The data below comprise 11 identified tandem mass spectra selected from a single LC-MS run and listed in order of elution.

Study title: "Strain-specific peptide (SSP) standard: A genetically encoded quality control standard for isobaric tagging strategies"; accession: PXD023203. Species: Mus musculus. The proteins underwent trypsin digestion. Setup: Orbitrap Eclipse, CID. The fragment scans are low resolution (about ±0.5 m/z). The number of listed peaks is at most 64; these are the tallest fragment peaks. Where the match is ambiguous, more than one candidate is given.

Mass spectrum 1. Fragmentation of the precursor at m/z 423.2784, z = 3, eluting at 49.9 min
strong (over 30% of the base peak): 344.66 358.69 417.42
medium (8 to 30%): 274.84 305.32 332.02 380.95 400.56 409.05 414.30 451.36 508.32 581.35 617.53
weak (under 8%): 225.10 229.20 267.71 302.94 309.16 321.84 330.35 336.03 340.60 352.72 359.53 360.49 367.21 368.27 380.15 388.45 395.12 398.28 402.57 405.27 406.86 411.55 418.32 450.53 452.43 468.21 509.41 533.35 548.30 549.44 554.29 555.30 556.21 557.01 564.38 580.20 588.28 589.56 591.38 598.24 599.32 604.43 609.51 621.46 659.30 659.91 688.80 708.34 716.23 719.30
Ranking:
- (+304.21)-LVAATGK(+304.21), probable
Mods: a TMTpro tag on the N-terminus and a TMTpro tag on K7 | Elemental formula: C45[13C]14H104N10[15N]4O15 | Calculated mass: 1266.8157 Da | Backbone bonds with an ion: 4 of 6
What each peak is: 305.32 [y3^2], 380.95 [b5^2], 400.56 [b6-H2O^2], 409.05 [b6^2], 417.42 [parent-H2O^3], 451.36 [y1], 452.43 [y1 M+1], 508.32 [y2], 509.41 [y2 M+1], 588.28 [b3], 591.38 [y3-H2O], 659.30 [b4]

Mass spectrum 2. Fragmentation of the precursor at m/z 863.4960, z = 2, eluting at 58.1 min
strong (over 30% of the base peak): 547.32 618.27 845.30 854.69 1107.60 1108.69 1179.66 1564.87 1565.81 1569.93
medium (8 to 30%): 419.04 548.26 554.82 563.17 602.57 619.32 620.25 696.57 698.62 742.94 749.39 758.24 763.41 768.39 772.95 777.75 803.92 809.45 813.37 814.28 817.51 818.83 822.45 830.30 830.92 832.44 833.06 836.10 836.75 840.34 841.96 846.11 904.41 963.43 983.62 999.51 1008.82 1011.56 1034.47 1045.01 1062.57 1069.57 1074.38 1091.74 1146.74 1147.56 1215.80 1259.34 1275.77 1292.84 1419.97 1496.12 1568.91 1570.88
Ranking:
- (+304.21)-ELEESAAIQK(+304.21), probable
Mods: a TMTpro tag on the N-terminus and a TMTpro tag on K10 | Elemental formula: C63[13C]14H130N14[15N]4O25 | Calculated mass: 1724.9806 Da | Backbone bonds with an ion: 4 of 9
What each peak is: 547.32 [b2], 763.41 [y4], 817.51 [y5-NH3], 854.69 [parent-H2O^2], 963.43 [b6], 1034.47 [b7], 1147.56 [b8], 1179.66 [y8]

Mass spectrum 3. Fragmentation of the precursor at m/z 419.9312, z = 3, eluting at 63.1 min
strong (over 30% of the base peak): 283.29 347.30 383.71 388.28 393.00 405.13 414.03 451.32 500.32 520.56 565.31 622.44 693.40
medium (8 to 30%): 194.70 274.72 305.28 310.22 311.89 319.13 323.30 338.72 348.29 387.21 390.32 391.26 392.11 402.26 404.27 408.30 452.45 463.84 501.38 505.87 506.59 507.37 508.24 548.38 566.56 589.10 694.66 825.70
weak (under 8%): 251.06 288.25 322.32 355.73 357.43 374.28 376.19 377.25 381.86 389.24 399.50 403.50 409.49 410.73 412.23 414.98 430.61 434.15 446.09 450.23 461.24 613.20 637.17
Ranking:
- (+304.21)-FGGGALK(+304.21), probable
Mods: a TMTpro tag on the N-terminus and a TMTpro tag on K7 | Elemental formula: C46[13C]14H98N10[15N]4O14 | Calculated mass: 1256.7738 Da | Backbone bonds with an ion: 1 of 6
What each peak is: 414.03 [parent-H2O^3], 451.32 [y1], 452.45 [y1 M+1], 548.38 [b3-H2O]

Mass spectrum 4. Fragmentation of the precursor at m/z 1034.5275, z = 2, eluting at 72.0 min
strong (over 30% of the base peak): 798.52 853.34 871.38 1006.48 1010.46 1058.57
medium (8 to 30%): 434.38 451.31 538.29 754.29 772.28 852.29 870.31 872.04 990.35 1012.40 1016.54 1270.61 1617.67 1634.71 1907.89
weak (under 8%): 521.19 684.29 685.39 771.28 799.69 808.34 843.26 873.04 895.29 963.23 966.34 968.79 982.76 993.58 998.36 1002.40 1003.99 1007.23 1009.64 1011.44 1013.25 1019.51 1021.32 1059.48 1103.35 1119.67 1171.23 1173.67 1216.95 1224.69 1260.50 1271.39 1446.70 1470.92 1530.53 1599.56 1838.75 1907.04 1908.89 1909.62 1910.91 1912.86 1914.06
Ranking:
- (+304.21)-ESTWSDPYPYSK(+304.21), confident
Mods: a TMTpro tag on the N-terminus and a TMTpro tag on K12 | Elemental formula: C83[13C]14H140N16[15N]4O29 | Calculated mass: 2067.0446 Da | Backbone bonds with an ion: 9 of 11
What each peak is: 434.38 [b1 or y1-NH3], 451.31 [y1], 521.19 [b2], 538.29 [y2], 684.29 [y3-NH3], 798.52 [y4], 799.69 [y4 M+1], 808.34 [b4], 895.29 [b5], 1010.46 [b6], 1011.44 [b6 M+1], 1058.57 [y6], 1059.48 [y6 M+1], 1173.67 [y7], 1260.50 [y8], 1270.61 [b8], 1446.70 [y9], 1617.67 [b11], 1634.71 [y11]

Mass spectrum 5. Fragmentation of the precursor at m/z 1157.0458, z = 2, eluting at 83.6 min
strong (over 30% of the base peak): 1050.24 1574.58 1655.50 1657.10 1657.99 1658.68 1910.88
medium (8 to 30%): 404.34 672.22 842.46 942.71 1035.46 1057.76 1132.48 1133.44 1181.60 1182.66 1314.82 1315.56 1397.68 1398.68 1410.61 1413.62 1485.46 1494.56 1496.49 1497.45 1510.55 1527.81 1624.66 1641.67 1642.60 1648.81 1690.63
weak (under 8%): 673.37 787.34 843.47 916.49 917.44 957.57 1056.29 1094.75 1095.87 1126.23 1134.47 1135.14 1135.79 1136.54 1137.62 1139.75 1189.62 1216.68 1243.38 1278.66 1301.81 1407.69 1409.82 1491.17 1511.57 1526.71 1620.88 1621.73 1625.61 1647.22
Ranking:
- (+304.21)-VGYYETDNYTMPTPAMR, probable
Mods: a TMTpro tag on the N-terminus | Elemental formula: C96[13C]7H154N22[15N]2O32S2 | Calculated mass: 2312.0778 Da | Backbone bonds with an ion: 7 of 16
What each peak is: 404.34 [b1], 672.22 [y6], 673.37 [y6 M+1], 787.34 [b4], 916.49 [b5], 917.44 [b5 M+1], 1132.48 [b7], 1133.44 [b7 M+1], 1181.60 [y10], 1278.66 [y11-H2O], 1397.68 [y12], 1409.82 [b9], 1510.55 [b10], 1511.57 [b10 M+1], 1526.71 [y13], 1624.66 [b11-NH3], 1625.61 [b11-NH3 M+1], 1641.67 [b11], 1642.60 [b11 M+1]

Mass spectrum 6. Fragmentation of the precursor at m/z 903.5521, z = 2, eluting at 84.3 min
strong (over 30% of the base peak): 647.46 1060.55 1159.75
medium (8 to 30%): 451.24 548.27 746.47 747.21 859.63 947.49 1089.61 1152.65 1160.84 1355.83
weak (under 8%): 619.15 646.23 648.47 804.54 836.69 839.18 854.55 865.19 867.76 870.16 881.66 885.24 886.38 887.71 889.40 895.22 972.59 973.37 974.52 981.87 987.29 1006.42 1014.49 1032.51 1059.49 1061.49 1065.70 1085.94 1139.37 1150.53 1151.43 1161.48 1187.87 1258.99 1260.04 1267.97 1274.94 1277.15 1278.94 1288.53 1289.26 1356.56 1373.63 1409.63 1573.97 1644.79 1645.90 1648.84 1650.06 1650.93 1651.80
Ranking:
- (+304.21)-QDAQSLLVPVK(+304.21), confident
Mods: a TMTpro tag on the N-terminus and a TMTpro tag on K11 | Elemental formula: C69[13C]14H142N16[15N]4O23 | Calculated mass: 1805.0908 Da | Backbone bonds with an ion: 8 of 10
What each peak is: 451.24 [y1], 548.27 [b2], 619.15 [b3], 647.46 [y3], 648.47 [y3 M+1], 746.47 [y4], 747.21 [b4], 859.63 [y5], 947.49 [b6], 972.59 [y6], 1060.55 [b7], 1061.49 [b7 M+1], 1159.75 [b8], 1160.84 [b8 M+1], 1187.87 [y8], 1355.83 [b10]

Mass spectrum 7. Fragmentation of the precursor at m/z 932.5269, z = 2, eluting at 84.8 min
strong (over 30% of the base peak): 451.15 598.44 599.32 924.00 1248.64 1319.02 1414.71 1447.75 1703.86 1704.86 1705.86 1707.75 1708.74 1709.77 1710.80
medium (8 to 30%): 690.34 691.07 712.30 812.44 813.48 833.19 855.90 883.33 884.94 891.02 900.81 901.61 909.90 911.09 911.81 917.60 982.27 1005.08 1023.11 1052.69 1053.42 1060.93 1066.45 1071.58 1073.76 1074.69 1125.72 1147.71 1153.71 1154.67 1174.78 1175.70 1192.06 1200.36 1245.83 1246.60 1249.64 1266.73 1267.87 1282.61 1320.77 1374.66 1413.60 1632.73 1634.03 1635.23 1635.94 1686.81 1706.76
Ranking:
- (+304.21)-GEQATFNTLFK(+304.21), confident
Mods: a TMTpro tag on the N-terminus and a TMTpro tag on K11 | Elemental formula: C73[13C]14H136N16[15N]4O24 | Calculated mass: 1863.0387 Da | Backbone bonds with an ion: 7 of 10
What each peak is: 451.15 [y1], 598.44 [y2], 690.34 [b4], 812.44 [y4], 813.48 [y4 M+1], 924.00 [parent-H2O^2], 1052.69 [b7], 1073.76 [y6], 1153.71 [b8], 1154.67 [b8 M+1], 1174.78 [y7], 1245.83 [y8], 1248.64 [b9-H2O], 1249.64 [b9-H2O M+1], 1266.73 [b9], 1267.87 [b9 M+1], 1413.60 [b10]

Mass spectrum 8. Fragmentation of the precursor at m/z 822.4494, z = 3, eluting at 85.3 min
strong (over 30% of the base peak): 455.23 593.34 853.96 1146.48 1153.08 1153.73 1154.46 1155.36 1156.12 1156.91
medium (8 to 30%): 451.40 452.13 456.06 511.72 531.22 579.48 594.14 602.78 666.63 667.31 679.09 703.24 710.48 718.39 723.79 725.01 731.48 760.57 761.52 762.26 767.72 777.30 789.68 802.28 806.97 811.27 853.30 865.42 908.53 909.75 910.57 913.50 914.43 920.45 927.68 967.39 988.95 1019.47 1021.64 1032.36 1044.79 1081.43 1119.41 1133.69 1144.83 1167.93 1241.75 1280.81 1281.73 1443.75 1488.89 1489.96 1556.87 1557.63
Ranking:
- (+304.21)-K(+304.21)GDIYFNSGDLLMIDR, confident
Mods: a TMTpro tag on the N-terminus and a TMTpro tag on K1 | Elemental formula: C98[13C]14H179N23[15N]4O32S | Calculated mass: 2464.3281 Da | Backbone bonds with an ion: 10 of 15
What each peak is: 455.23 [b3^2], 593.34 [b5^2], 667.31 [b6^2], 760.57 [y6], 761.52 [y6 M+1], 767.72 [b8^2], 865.42 [y15^2], 909.75 [b3], 910.57 [b3 M+1], 1019.47 [y9], 1032.36 [b13^2], 1133.69 [y10], 1146.48 [b15^2], 1280.81 [y11], 1281.73 [y11 M+1], 1443.75 [y12], 1556.87 [y13]

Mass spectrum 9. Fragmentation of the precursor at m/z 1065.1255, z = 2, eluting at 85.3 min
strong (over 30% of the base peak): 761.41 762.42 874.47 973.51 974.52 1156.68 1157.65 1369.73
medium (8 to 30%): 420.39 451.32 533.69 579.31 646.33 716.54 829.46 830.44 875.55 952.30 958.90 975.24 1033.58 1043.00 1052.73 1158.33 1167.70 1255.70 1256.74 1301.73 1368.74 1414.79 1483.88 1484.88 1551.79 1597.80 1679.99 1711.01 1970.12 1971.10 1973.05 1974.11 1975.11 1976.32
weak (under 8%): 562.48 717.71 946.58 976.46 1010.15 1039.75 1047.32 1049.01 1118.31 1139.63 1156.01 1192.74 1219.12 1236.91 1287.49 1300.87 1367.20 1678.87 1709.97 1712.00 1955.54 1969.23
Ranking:
- (+304.21)-DILDIVPTEIHQK(+304.21), confident
Mods: a TMTpro tag on the N-terminus and a TMTpro tag on K13 | Elemental formula: C84[13C]14H163N19[15N]4O28 | Calculated mass: 2128.2389 Da | Backbone bonds with an ion: 9 of 12
What each peak is: 420.39 [b1], 451.32 [y1], 579.31 [y2], 646.33 [b3], 716.54 [y3], 717.71 [y3 M+1], 761.41 [b4], 829.46 [y4], 830.44 [y4 M+1], 874.47 [b5], 875.55 [b5 M+1], 973.51 [b6], 974.52 [b6 M+1], 1052.73 [b7-H2O], 1139.63 [y7-NH3], 1156.68 [y7], 1255.70 [y8], 1300.87 [b9], 1368.74 [y9], 1483.88 [y10], 1678.87 [b12], 1709.97 [y12]

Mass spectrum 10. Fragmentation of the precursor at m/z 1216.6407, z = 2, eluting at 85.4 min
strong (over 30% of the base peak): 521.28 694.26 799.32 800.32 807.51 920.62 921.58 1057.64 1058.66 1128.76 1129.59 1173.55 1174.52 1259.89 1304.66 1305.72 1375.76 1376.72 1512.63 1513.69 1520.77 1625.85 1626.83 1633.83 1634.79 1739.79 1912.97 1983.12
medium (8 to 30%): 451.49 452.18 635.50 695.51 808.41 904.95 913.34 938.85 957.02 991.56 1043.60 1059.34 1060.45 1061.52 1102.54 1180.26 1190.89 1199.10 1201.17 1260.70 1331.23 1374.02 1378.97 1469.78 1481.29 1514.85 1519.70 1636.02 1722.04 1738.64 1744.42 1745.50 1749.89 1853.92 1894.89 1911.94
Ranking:
- (+304.21)-TDYDNFLMAHLINEK(+304.21), confident
Mods: a TMTpro tag on the N-terminus and a TMTpro tag on K15 | Elemental formula: C97[13C]14H172N22[15N]4O32S | Calculated mass: 2431.2703 Da | Backbone bonds with an ion: 11 of 14
What each peak is: 451.49 [y1], 521.28 [b2], 694.26 [y3], 799.32 [b4], 807.51 [y4], 808.41 [y4 M+1], 913.34 [b5], 920.62 [y5], 991.56 [b14^2], 1043.60 [b6-NH3], 1057.64 [y6], 1058.66 [y6 M+1], 1060.45 [b6], 1128.76 [y7], 1129.59 [y7 M+1], 1173.55 [b7], 1174.52 [b7 M+1], 1259.89 [y8], 1260.70 [y8 M+1], 1304.66 [b8], 1305.72 [b8 M+1], 1375.76 [b9], 1376.72 [b9 M+1], 1512.63 [b10], 1513.69 [b10 M+1], 1519.70 [y10], 1625.85 [b11], 1633.83 [y11], 1911.94 [y13]

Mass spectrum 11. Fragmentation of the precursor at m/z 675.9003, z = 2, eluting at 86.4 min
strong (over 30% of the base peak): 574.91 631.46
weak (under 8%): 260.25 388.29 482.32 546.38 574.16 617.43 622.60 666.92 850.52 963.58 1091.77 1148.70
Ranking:
- (+304.21)-GLLDFLQGLA, probable
Mods: a TMTpro tag on the N-terminus | Elemental formula: C57[13C]7H104N12[15N]2O17 | Calculated mass: 1349.7879 Da | Backbone bonds with an ion: 4 of 9
What each peak is: 260.25 [y3], 388.29 [y4], 666.92 [parent-H2O^2], 850.52 [b5], 963.58 [b6], 1091.77 [b7], 1148.70 [b8]